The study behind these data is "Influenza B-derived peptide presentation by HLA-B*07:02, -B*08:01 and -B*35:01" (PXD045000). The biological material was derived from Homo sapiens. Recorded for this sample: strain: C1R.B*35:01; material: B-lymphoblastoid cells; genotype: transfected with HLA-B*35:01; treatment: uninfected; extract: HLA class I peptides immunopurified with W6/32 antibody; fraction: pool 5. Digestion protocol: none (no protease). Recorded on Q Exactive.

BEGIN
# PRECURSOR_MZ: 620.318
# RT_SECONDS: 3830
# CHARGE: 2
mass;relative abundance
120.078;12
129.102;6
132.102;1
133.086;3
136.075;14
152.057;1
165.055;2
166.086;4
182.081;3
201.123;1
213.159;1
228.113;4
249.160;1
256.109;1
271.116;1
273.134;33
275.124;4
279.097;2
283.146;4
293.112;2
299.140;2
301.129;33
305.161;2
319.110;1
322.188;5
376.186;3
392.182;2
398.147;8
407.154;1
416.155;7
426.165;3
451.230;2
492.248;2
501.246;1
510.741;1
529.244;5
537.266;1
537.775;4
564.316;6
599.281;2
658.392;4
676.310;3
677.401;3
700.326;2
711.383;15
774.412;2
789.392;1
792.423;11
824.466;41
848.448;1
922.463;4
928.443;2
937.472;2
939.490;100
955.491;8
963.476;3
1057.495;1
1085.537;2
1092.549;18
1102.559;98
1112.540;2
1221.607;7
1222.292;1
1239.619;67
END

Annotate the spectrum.
y1: 166.086
y2: 322.188
y3: 451.230
y4: 564.316
y5: 711.383
y6: 824.466
y7: 939.490
y8: 1102.559
b2: 301.129
b3: 416.155
b4: 529.244
b5: 676.310
b6: 789.392
b8^2: 537.775
y2-NH3: 305.161
y7-NH3: 922.463
y8-NH3: 1085.537
b3-H2O: 398.147
a2: 273.134
a4: 501.246
prec: 1239.619
internal-YD: 279.097
internal-DLF: 376.186
internal-YDL: 392.182
imm. Y: 136.075

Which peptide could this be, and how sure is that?
HYDLFIERF (confidence 0.99)

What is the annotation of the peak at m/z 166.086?
The peak at m/z 166.086 is the ion y1, which here means the last residue (F), charge 1+.